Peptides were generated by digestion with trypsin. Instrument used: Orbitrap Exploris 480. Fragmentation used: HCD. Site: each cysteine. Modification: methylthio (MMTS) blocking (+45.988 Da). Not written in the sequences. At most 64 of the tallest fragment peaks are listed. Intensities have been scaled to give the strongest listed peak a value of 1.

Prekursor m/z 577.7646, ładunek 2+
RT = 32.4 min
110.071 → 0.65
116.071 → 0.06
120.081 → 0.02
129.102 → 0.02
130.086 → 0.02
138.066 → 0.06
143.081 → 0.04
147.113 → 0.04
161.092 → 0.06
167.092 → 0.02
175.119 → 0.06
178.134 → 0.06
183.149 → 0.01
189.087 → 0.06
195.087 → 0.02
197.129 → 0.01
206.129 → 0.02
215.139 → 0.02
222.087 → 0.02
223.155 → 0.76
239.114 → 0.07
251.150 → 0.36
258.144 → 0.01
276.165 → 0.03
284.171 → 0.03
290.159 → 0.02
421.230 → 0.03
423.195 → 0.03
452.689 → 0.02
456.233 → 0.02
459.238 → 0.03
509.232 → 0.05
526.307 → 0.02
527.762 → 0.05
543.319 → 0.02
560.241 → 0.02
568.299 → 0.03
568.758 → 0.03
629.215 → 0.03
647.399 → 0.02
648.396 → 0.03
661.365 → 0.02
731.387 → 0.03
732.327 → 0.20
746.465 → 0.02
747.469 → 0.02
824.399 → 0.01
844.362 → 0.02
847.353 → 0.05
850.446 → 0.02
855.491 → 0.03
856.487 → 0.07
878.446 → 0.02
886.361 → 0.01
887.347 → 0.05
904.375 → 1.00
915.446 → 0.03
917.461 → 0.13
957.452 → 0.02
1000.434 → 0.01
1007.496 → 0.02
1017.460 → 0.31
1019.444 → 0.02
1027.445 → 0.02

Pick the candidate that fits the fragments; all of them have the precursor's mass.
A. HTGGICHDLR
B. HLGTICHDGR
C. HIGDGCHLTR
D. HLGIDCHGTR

Answer: C, HIGDGCHLTR. b and y ions matched in the spectrum: 4 for A, 7 for B, 12 for C and 8 for D.

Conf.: almost certain
Ions assigned: y8 904.375; a2 223.155; immonium H 110.071; b2 251.150; y9 1017.460; y6 732.327; y1 175.119; y9++ 509.232; y7 847.353; y8-NH3 887.347; b6 629.215; prec-H2O++ 568.758; b4 423.195; y2 276.165; y8++ 452.689; internal-LT 215.139; b3-H2O 290.159; y4 526.307; y8-H2O 886.361; y9-NH3 1000.434; internal-LT-H2O 197.129